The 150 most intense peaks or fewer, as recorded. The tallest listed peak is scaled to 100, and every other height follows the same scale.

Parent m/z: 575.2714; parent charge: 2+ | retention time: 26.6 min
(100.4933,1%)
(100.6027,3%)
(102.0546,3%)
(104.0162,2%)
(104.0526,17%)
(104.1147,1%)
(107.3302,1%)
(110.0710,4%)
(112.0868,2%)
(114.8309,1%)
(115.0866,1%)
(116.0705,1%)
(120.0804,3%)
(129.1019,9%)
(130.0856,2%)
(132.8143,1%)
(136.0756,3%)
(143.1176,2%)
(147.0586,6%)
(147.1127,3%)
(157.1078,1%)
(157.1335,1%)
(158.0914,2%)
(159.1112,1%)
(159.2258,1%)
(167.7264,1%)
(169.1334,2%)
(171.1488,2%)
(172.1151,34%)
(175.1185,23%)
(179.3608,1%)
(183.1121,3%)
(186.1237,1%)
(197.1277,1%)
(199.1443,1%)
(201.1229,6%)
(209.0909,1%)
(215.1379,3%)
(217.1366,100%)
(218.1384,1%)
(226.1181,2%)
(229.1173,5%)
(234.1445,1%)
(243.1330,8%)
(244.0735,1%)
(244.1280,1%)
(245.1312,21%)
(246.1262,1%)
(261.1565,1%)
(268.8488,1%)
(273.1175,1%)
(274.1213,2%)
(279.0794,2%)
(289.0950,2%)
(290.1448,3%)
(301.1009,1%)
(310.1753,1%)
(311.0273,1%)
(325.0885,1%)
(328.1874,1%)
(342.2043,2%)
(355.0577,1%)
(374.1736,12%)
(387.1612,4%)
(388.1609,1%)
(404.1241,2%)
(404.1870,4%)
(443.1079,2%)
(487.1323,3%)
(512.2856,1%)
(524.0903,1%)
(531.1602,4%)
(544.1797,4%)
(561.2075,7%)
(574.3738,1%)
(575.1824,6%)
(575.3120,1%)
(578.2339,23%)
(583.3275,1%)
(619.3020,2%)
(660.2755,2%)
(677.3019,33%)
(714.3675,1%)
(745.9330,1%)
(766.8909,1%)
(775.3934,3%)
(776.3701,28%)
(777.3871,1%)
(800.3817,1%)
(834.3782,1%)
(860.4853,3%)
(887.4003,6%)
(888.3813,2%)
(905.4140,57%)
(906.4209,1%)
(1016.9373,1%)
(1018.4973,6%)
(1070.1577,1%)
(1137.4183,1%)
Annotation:
102.0546 → imm(E)
104.0526 → imm(M)
112.0868 → imm(R-NH3)
157.1078 → y1-H2O
158.0914 → y1-NH3
171.1488 → int VV-CO
175.1185 → y1
199.1443 → int VV
201.1229 → int EV-CO
215.1379 → int IE-CO
217.1366 → a2
218.1384 → a2 M+1
229.1173 → int EV
243.1330 → int IE
245.1312 → b2
246.1262 → int VC[Propionamide]-CO
273.1175 → y2-NH3
274.1213 → int VC[Propionamide]
289.0950 → int C[Propionamide]N
290.1448 → y2
310.1753 → int EVV-H2O
328.1874 → int EVV
342.2043 → int IEV
374.1736 → b3
387.1612 → y3-NH3
388.1609 → int VC[Propionamide]N
404.1241 → int C[Propionamide]ND
404.1870 → y3
561.2075 → y4-NH3
578.2339 → y4
660.2755 → y5-NH3
677.3019 → y5
776.3701 → y6
887.4003 → y7-H2O
888.3813 → y7-NH3
905.4140 → y7
906.4209 → y7 M+1
1018.4973 → y8
Shortlist:
  MIEVVC[Propionamide]NDR	0.90
Modified residues: propionamide on C6; Elemental formula: C46H80N14O16S2; Theoretical neutral mass: 1148.5318 Da; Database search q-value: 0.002; Species: Homo sapiens

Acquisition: organism=Homo sapiens. The protease used was trypsin. Setup: LTQ Orbitrap Velos, HCD.